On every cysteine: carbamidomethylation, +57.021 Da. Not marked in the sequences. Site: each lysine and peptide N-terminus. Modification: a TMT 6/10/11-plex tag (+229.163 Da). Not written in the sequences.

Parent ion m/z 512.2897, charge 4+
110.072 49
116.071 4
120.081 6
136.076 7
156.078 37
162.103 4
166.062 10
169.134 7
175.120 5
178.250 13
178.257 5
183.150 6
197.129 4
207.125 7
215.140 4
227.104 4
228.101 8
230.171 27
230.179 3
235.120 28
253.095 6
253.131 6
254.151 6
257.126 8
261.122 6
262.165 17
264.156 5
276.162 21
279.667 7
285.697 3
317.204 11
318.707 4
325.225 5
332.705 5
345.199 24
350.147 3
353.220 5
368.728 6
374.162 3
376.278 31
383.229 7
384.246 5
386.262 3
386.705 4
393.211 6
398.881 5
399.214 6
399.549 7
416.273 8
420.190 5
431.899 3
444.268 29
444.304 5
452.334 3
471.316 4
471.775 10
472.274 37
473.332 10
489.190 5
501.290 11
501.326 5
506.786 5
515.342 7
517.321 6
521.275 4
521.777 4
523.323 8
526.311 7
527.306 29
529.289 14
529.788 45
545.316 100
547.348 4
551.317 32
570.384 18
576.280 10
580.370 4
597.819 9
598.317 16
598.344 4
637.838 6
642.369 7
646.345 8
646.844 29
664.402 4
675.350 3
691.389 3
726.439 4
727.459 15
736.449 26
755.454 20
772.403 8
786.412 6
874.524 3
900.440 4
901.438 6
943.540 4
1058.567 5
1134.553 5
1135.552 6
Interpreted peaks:
376.278: y1 +K
473.332: y2 +P
570.384: y3 +P
285.697: y3^2+
943.540: y6 +GCR
472.274: y6^2+
597.819: y8^2+ +HN
398.881: y8^3+
646.345: y9^2+ +P
345.199: b1 +D
444.268: b2 +V
545.316: b3 +T
642.369: b4 +P
755.454: b5 +I
637.838: y9-17^2+
527.306: b3-18
317.204: a1
416.273: a2
517.321: a3
727.459: a5
374.162: int GCR
110.072: Imm-H
230.171: cleaved tag
399.214: y8^3+ iso1
399.549: y8^3+ iso2
Peptide: DVTPIPHNGCRPPK
P(correct): 0.90
Chemical formula: C84[13C]8H150N24[15N]2O24S
Calculated monoisotopic mass: 2045.1246 Da
Mass error: +2.5 ppm
Backbone bonds with an ion: 10 of 13
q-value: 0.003
Taxon: Desulfitobacterium hafniense
Residues whose order the peaks leave open: H7-N8, G9-R11

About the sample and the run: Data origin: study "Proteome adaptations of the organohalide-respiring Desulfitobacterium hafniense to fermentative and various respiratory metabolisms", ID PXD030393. The origin of the sample is Desulfitobacterium hafniense DCB-2. Recorded for this sample: strain: DCB-2; material: cells; extract: OFF-Gel peptide fraction; fraction: 10. Peptides were generated by digestion with trypsin. Instrument used: Orbitrap Fusion Lumos. Fragmentation used: HCD.